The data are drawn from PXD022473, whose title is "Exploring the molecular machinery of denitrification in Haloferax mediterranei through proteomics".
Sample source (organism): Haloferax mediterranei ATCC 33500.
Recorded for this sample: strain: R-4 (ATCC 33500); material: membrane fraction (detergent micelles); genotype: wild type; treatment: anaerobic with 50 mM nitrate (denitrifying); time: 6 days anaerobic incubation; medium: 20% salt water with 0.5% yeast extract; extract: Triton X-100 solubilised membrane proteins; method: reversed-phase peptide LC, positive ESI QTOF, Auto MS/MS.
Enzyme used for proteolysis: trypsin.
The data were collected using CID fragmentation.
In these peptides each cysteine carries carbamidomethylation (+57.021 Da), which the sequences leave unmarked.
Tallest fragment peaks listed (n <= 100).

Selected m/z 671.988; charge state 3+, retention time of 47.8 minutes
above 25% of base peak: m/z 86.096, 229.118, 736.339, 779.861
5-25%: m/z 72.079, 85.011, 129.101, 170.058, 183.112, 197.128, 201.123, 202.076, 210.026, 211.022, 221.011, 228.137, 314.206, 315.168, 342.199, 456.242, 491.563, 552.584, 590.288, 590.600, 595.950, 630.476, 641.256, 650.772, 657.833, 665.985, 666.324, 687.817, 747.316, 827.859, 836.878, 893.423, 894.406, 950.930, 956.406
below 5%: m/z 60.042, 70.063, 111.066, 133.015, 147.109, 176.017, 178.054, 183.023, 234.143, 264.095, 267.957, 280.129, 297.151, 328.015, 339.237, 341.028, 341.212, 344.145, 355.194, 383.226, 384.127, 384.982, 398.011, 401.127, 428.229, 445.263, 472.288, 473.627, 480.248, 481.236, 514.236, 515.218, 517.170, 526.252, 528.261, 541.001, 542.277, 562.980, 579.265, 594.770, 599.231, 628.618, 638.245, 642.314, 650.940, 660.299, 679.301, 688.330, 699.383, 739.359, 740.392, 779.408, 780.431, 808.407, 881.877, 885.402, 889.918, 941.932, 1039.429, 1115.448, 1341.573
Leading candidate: LDLNSPVEDDEVQDNRR (probable)
Modified residues: none
Chemical formula: C81H132N26O34
Theoretical neutral mass: 2012.9399 Da
Precursor neutral mass: 2012.942 Da
Annotated peaks:
ion	m/z
imm P	70.063
imm V	72.079
imm L/I	86.096
internal-PV	197.128
a2+	201.123
b2+	229.118
a3+	314.206
internal-LNS	315.168
b3+	342.199
internal-VED	344.145
y3-NH3+	428.229
y3+	445.263
b4+	456.242
internal-QDNR	514.236
b5-NH3+	526.252
y4-H2O+	542.277
y15+++	595.950
p-H2O+++	665.985
p-NH3+++	666.324
y11-NH3++	679.301
y11++	687.817
y12++	736.339
y13++	779.861
y14-H2O++	827.859
y14++	836.878
y15++	893.423
y16-H2O++	941.932
y16++	950.930